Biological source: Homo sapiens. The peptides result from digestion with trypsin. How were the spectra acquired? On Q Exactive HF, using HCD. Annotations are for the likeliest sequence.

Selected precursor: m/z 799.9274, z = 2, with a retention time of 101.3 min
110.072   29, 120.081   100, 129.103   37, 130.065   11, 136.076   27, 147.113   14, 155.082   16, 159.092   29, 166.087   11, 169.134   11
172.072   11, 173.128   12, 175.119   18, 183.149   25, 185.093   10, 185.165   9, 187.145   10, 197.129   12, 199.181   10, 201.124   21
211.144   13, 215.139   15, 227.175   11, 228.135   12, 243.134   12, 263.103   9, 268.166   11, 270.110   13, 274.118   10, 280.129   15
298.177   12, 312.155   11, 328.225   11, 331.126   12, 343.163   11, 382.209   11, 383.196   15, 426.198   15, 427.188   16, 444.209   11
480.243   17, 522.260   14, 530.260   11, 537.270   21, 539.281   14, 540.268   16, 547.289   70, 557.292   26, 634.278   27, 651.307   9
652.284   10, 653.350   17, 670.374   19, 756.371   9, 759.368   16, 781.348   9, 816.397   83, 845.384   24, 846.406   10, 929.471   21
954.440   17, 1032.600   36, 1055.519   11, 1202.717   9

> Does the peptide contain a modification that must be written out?
No reportable modification.

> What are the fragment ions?
y1	166.087
y2	280.129
y5	547.289
y7	759.368
y8	816.397
y9	929.471
b2	228.135
b3	343.163
b4	444.209
b5	557.292
b6	670.374
y2-NH3	263.103
y5-NH3	530.260
b4-H2O	426.198
b4-NH3	427.188
b5-H2O	539.281
b5-NH3	540.268
b6-NH3	653.350
GP internal	155.082
GN internal	172.072
PL-CO internal	183.149
TL-CO internal	187.145
TL-H2O internal	197.129
LL-CO internal	199.181
PL internal	211.144
TL internal	215.139
LL internal	227.175
LGP internal	268.166
GPD internal	270.110
TLL internal	328.225
NDT internal	331.126
PLGN internal	382.209
LGPD internal	383.196
PDPLG internal	480.243
imm(F)	120.081

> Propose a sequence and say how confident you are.
LNDTLLLGPDPLGNF
Confidence: confident, 99%

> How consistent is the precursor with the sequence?
The theoretical m/z is 799.9249, which gives an error of +3.2 ppm.

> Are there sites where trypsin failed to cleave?
No site was missed.

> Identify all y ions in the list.
y1, y2, y5, y7, y8 and y9.